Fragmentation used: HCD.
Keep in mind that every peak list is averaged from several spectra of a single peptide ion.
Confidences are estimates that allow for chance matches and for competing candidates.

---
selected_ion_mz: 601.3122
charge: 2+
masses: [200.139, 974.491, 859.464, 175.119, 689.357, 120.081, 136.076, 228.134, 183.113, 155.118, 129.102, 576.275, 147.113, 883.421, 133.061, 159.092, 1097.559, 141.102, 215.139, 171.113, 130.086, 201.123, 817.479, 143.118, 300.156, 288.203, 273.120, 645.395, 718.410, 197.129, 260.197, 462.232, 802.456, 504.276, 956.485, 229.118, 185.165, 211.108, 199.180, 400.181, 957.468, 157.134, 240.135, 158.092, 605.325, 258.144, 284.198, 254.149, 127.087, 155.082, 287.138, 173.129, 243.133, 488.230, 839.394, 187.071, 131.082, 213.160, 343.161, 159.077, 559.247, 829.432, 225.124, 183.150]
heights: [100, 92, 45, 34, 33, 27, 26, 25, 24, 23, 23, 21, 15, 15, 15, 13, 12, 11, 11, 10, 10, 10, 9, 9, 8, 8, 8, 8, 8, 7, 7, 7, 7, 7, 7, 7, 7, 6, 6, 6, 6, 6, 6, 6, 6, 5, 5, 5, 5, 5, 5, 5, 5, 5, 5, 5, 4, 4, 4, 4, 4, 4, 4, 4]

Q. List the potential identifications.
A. NIDGLLNSAER [0.99]

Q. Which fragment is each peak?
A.
200.139 a2
974.491 y9
859.464 y8
175.119 y1
689.357 y6
228.134 b2
576.275 y5
171.113 int GL
201.123 int ID-CO
143.118 int GL-CO
273.120 int NSA
462.232 y4
956.485 y9-H2O
229.118 int ID
211.108 b2-NH3
400.181 b4
957.468 y9-NH3
158.092 y1-NH3
284.198 int GLL
287.138 y2-NH3
131.082 int SA-CO
343.161 b3
159.077 int SA
559.247 y5-NH3